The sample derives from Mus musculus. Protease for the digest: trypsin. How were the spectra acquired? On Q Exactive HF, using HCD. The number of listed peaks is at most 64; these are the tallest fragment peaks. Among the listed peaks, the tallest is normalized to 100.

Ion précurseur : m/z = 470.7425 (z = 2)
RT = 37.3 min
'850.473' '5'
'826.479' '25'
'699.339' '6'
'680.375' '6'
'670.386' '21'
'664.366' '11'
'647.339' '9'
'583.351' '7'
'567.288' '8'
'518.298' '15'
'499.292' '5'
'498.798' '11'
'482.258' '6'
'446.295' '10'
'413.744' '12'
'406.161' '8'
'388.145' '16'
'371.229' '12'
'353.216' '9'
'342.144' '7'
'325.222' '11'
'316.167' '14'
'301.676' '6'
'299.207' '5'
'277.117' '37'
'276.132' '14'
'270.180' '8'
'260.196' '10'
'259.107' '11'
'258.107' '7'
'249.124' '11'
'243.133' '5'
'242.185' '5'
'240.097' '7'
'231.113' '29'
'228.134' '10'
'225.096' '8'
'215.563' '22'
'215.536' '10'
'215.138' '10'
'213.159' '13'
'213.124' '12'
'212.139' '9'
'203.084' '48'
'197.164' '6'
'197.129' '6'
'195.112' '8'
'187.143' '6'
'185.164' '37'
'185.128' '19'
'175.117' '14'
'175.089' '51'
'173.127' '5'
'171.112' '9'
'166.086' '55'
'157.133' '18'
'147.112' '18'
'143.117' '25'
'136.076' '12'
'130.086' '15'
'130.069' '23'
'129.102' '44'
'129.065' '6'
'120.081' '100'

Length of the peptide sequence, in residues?
The peptide is 7 residues long.

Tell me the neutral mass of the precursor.
(m/z − 1.00728) × 2 = 939.470 Da.

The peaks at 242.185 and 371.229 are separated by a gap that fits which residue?
Measured gap 129.044 versus residue mass 129.043: a match to glutamate (E).

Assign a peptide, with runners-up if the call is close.
* KIEFEQF [highly likely]

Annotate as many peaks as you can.
166.086 [y1], 242.185 [b2], 371.229 [b3], 518.298 [b4], 647.339 [b5], 276.132 [y2-H2O], 277.117 [y2-NH3], 406.161 [y3-NH3], 353.216 [b3-H2O], 120.081 [Imm-F]

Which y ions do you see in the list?
y1.

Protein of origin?
Myosin light chain 1/3, skeletal muscle isoform (Myl1, P05977), residues 101 to 107.

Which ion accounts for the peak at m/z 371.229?
mz=371.229; ion=b3; description=the first 3 residues (KIE), charge 1+